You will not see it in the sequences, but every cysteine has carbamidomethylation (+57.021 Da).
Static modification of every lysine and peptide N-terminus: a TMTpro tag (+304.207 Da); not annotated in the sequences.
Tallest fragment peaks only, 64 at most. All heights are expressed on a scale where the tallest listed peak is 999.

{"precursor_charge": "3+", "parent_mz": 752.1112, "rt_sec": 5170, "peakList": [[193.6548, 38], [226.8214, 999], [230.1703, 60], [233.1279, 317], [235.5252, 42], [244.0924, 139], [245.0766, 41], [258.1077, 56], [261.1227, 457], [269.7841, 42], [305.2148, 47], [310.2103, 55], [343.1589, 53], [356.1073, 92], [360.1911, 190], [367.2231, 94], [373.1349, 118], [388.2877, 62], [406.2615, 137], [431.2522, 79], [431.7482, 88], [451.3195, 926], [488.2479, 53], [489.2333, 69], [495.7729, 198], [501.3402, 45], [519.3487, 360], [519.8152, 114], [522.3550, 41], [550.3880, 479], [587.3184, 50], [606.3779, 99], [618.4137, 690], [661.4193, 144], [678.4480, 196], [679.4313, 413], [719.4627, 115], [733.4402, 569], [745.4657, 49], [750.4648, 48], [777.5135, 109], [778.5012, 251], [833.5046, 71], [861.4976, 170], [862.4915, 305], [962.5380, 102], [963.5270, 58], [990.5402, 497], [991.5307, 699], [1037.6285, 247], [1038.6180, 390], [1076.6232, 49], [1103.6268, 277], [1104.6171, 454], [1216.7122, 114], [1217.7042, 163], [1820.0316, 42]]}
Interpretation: TIVDQELLPYVQ[Deamidated]VK
Est. probability: 95%
Could also be: n/a
Modified residues: deamidation on Q12; Chemical formula: C92[13C]14H174N18[15N]4O30; Precursor mass error: +0.0 ppm; Matched intensity: 60%; Precursor neutral mass: 2253.312 Da
Assignments: 451.3195 is y1 +K; 550.3880 is y2 +V; 679.4313 is y3 +Q[Deamidated]; 778.5012 is y4 +V; 1038.6180 is y6 +PY; 519.8152 is y6++; 406.2615 is b1 +T; 519.3487 is b2 +I; 618.4137 is b3 +V; 733.4402 is b4 +D; 861.4976 is b5 +Q; 990.5402 is b6 +E; 1103.6268 is b7 +L; 1216.7122 is b8 +L; 661.4193 is y3-H2O; 501.3402 is b2-H2O; 833.5046 is a5; 233.1279 is internal PY-CO; 244.0924 is internal DQ; 258.1077 is internal QE; 261.1227 is internal PY; 343.1589 is internal VDQ; 360.1911 is internal PYV; 373.1349 is internal DQE; 489.2333 is internal PYVQ[Deamidated]; 305.2148 is intact tag

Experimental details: Cleaved with trypsin. These spectra were measured on Orbitrap Fusion Lumos.